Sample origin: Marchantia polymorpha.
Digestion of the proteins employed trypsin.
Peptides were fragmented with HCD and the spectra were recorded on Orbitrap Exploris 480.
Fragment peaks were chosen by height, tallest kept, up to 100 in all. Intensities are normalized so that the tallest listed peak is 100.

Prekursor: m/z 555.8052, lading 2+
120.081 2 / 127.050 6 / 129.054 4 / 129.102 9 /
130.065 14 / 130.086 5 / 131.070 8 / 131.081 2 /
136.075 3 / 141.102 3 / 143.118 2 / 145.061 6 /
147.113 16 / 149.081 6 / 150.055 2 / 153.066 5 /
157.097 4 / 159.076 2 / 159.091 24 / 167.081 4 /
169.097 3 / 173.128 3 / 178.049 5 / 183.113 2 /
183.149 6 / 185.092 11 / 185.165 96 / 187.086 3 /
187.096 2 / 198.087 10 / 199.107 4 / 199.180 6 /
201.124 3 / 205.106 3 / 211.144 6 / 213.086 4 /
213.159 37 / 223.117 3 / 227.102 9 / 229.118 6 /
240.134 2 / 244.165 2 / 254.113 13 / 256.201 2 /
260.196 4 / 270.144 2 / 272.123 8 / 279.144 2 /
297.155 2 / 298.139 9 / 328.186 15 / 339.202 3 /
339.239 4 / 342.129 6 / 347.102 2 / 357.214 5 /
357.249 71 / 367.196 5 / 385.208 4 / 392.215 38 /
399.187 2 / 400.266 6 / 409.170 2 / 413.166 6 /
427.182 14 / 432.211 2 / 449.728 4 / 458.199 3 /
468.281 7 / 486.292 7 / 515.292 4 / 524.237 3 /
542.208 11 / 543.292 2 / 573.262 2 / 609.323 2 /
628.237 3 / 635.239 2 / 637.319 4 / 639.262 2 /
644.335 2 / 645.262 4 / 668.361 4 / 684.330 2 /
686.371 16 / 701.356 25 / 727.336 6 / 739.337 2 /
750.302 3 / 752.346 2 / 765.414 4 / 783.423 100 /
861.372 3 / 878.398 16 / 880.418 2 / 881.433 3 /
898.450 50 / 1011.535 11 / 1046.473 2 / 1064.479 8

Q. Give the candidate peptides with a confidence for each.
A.
#1 VLDPEAEPLK: 99%

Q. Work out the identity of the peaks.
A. y1 at 147.113 | y2 at 260.196 | y3 at 357.249 | y4 at 486.292 | y6 at 686.371 | y7 at 783.423 | y7 2+ at 392.215 | y8 at 898.450 | y8 2+ at 449.728 | y9 at 1011.535 | b2 at 213.159 | b3 at 328.186 | y1-H2O at 129.102 | y1-NH3 at 130.086 | y3-H2O at 339.239 | y4-H2O at 468.281 | y6-H2O at 668.361 | y7-H2O at 765.414 | a2 at 185.165 | PL-CO internal at 183.149 | DP-CO internal at 185.092 | PE-CO internal at 199.107 | LD-CO internal at 201.124 | PL internal at 211.144 | DP internal at 213.086 | PE internal at 227.102 | LD internal at 229.118 | PEA internal at 298.139 | DPE internal at 342.129 | DPEA internal at 413.166 | PEAE internal at 427.182 | PEAEP internal at 524.237 | PEAEPL internal at 637.319

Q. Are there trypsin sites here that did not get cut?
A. Count: 0.

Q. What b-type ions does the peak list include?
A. b2 and b3.

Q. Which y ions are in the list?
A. y1, y2, y3, y4, y6, y7, y8 and y9.